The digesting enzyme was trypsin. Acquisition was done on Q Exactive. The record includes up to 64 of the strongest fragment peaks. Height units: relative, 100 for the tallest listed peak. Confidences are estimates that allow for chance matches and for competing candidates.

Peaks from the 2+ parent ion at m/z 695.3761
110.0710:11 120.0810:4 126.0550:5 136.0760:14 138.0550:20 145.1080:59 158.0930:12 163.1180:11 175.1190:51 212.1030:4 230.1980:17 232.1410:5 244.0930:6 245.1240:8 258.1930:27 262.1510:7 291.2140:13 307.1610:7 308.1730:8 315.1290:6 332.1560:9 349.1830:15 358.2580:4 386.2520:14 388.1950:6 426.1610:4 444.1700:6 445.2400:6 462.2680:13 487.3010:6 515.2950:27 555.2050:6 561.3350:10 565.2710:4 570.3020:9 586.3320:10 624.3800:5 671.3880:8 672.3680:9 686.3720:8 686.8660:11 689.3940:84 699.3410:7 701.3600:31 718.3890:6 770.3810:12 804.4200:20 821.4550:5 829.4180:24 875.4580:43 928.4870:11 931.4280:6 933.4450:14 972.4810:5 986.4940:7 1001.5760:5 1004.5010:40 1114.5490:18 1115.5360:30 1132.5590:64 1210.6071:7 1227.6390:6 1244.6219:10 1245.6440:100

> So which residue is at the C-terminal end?
R = arginine.

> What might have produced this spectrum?
[iTRAQ4plex]-LQEADQVLSSR - firm

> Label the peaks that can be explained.
m/z 145.11: intact tag
m/z 158.09: y1-NH3
m/z 175.12: y1
m/z 230.20: a1
m/z 244.09: int(DQ)
m/z 245.12: y2-NH3
m/z 258.19: b1
m/z 262.15: y2
m/z 315.13: int(ADQ)
m/z 332.16: y3-NH3
m/z 349.18: y3
m/z 358.26: a2
m/z 386.25: b2
m/z 444.17: int(QEAD)
m/z 445.24: y4-NH3
m/z 462.27: y4
m/z 487.30: a3
m/z 515.30: b3
m/z 561.34: y5
m/z 586.33: b4
m/z 671.39: y6-H2O
m/z 672.37: y6-NH3
m/z 686.37: p-H2O++
m/z 686.87: p-NH3++
m/z 689.39: y6
m/z 701.36: b5
m/z 804.42: y7
m/z 829.42: b6
m/z 875.46: y8
m/z 928.49: b7
m/z 986.49: y9-H2O
m/z 1004.50: y9
m/z 1114.55: y10-H2O
m/z 1115.54: y10-NH3
m/z 1132.56: y10